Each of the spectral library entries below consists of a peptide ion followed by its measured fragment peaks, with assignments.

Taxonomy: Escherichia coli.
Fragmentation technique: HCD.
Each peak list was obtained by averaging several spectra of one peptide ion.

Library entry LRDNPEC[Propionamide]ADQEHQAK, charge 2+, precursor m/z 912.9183
<215.76, 43>
<266.13, 15> "internal HQ"
<328.20, 15> "y3-H2O+"
<329.18, 18> "y3-NH3+"
<346.21, 21> "y3+"
<385.22, 21> "b3+"
<483.27, 31> "y4+"
<499.26, 19> "b4+"
<649.56, 13>
<725.36, 27> "b6+"
<726.33, 20>
<740.33, 50> "b12++"
<748.83, 43>
<758.33, 17>
<768.01, 15>
<785.44, 11>
<789.62, 13>
<790.34, 17>
<791.37, 12>
<792.71, 21>
<793.82, 11>
<795.84, 12> "b13-NH3++"
<798.53, 15>
<804.35, 100> "b13++"
<808.85, 13>
<816.59, 19>
<821.10, 13>
<822.85, 12>
<839.87, 52> "b14++"
<848.87, 32>
<850.64, 14>
<895.41, 14>
<903.92, 36> "parent-H2O++"
<904.41, 69> "parent-NH3++"
<1061.81, 15>
<1085.47, 43> "b9+"
<1086.45, 23>
<1342.57, 41> "b11+"
<1479.64, 27> "b12+"
<1480.62, 21> "b12+ 13C"
Chance of being right: 99%

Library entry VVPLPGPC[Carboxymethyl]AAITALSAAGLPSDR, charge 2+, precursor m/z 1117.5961
<175.12, 20> "y1+"
<183.15, 19>
<186.09, 8>
<199.14, 9> "b2+"
<296.20, 18> "b3+"
<314.15, 28>
<461.21, 20>
<474.23, 21> "y4+"
<483.20, 8>
<554.23, 12>
<574.30, 10>
<644.34, 10> "y6+"
<659.37, 20>
<667.32, 14>
<715.37, 9> "y7+"
<759.37, 7>
<786.41, 9> "y8+"
<873.45, 11> "y9+"
<912.97, 78>
<913.47, 100> "y19++"
<986.52, 10> "y10+"
<1018.03, 14>
<1018.54, 21> "y21++"
<1053.54, 7>
<1057.56, 9> "y11+"
<1099.58, 10>
<1100.56, 9>
<1108.58, 8> "parent-H2O++"
<1158.61, 17> "y12+"
<1271.70, 10> "y13+"
<1327.76, 43>
<1329.74, 8>
<1342.72, 9> "y14+"
<1381.67, 7>
<1456.80, 10>
<1596.86, 12>
<1597.84, 11>
<1660.85, 15>
<1824.93, 21>
<1826.90, 11>
Chance of being right: 99%